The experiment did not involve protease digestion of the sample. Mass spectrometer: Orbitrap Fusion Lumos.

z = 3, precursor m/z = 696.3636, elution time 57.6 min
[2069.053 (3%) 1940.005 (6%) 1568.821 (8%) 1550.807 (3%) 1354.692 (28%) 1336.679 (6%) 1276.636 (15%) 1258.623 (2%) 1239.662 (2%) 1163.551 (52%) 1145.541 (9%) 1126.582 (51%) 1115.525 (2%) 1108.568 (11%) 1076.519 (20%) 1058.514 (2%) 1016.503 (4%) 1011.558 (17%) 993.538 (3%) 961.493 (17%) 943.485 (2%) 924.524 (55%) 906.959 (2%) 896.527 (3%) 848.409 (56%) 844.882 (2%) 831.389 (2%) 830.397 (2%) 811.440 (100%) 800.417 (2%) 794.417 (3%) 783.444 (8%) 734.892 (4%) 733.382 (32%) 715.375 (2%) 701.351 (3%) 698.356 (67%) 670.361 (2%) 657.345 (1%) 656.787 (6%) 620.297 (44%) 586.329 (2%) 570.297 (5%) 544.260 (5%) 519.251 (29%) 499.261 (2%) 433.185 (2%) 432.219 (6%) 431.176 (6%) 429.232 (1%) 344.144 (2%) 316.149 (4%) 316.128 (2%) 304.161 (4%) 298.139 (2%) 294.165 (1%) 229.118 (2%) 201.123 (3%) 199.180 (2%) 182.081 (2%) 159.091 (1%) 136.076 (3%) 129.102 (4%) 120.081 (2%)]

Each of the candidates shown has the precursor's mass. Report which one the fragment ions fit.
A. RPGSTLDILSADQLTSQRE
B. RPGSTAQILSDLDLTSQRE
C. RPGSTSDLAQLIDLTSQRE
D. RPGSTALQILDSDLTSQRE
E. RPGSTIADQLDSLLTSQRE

Candidate B, RPGSTAQILSDLDLTSQRE.

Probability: 0.99
Annotation: 304.161 = y2, 432.219 = y3, 519.251 = y4, 620.297 = y5, 733.382 = y6, 848.409 = y7, 961.493 = y8, 1076.519 = y9, 1163.551 = y10, 1276.636 = y11, 499.261 = b5, 570.297 = b6, 698.356 = b7, 811.440 = b8, 924.524 = b9, 1011.558 = b10, 1126.582 = b11, 1239.662 = b12, 1354.692 = b13, 1568.821 = b15, 1940.005 = b18, 715.375 = y6-H2O, 830.397 = y7-H2O, 831.389 = y7-NH3, 943.485 = y8-H2O, 1058.514 = y9-H2O, 1145.541 = y10-H2O, 1258.623 = y11-H2O, 794.417 = b8-NH3, 993.538 = b10-H2O, 1108.568 = b11-H2O, 1336.679 = b13-H2O, 1550.807 = b15-H2O, 670.361 = a7, 783.444 = a8, 896.527 = a9, 201.123 = internal LS, 229.118 = internal DL, 298.139 = internal LSD-H2O, 316.149 = internal LSD, 344.144 = internal DLD, 429.232 = internal ILSD, 431.176 = internal SDLD